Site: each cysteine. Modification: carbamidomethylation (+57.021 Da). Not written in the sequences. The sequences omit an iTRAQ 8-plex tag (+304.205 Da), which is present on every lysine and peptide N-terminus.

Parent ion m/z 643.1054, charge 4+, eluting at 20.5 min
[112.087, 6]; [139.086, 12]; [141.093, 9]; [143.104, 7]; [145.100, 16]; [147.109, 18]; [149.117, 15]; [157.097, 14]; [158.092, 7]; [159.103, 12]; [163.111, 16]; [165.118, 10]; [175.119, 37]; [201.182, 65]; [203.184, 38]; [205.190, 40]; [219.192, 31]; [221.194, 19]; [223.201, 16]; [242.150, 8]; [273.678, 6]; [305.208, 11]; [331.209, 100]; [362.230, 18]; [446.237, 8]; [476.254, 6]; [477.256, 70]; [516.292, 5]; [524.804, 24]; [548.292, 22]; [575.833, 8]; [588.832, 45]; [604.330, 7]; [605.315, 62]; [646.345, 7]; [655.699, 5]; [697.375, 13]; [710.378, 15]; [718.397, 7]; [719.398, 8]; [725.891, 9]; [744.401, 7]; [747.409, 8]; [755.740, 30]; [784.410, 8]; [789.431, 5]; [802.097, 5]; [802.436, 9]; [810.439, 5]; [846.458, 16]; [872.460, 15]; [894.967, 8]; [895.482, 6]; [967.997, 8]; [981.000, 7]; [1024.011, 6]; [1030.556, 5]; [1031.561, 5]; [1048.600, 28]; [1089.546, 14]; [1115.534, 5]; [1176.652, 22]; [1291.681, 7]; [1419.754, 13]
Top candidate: GDAGP[Oxidation]KGADGAP[Oxidation]GKDGVR [0.75]
Fragment assignments:
[112.087, 6] = imm(R-NH3); [139.086, 12] = n/a; [141.093, 9] = n/a; [143.104, 7] = n/a; [145.100, 16] = n/a; [147.109, 18] = n/a; [149.117, 15] = n/a; [157.097, 14] = internal GV; [158.092, 7] = y1-NH3; [159.103, 12] = n/a; [163.111, 16] = n/a; [165.118, 10] = n/a; [175.119, 37] = y1; [201.182, 65] = n/a; [203.184, 38] = n/a; [205.190, 40] = n/a; [219.192, 31] = n/a; [221.194, 19] = n/a; [223.201, 16] = n/a; [242.150, 8] = n/a; [273.678, 6] = n/a; [305.208, 11] = whole tag; [331.209, 100] = y3; [362.230, 18] = b1; [446.237, 8] = y4; [476.254, 6] = n/a; [477.256, 70] = b2; [516.292, 5] = y7-NH3^2+; [524.804, 24] = y7^2+; [548.292, 22] = b3; [575.833, 8] = b6^2+; [588.832, 45] = y9^2+; [604.330, 7] = n/a; [605.315, 62] = b4; [646.345, 7] = y10^2+; [655.699, 5] = y14^3+; [697.375, 13] = b9^2+; [710.378, 15] = y12^2+; [718.397, 7] = internal P[Oxidation]GKD; [719.398, 8] = n/a; [725.891, 9] = b10^2+; [744.401, 7] = n/a; [747.409, 8] = n/a; [755.740, 30] = n/a; [784.410, 8] = n/a; [789.431, 5] = internal P[Oxidation]KGAD; [802.097, 5] = n/a; [802.436, 9] = n/a; [810.439, 5] = n/a; [846.458, 16] = b13^2+; [872.460, 15] = n/a; [894.967, 8] = n/a; [895.482, 6] = n/a; [967.997, 8] = n/a; [981.000, 7] = n/a; [1024.011, 6] = n/a; [1030.556, 5] = n/a; [1031.561, 5] = y7-NH3; [1048.600, 28] = y7; [1089.546, 14] = n/a; [1115.534, 5] = n/a; [1176.652, 22] = y9; [1291.681, 7] = y10; [1419.754, 13] = y12

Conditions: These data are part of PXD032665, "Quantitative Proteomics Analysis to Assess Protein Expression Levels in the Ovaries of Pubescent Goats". The analysed material came from Capra hircus. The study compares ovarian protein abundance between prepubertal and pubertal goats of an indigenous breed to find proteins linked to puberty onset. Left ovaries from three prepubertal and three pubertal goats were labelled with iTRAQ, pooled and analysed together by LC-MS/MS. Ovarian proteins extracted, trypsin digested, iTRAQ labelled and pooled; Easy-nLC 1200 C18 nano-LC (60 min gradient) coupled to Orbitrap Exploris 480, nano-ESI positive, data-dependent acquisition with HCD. Conditions of this sample: strain: Anhui white goat; material: ovary; itraq mix: prepubertal and pubertal ovaries. The protease used was trypsin.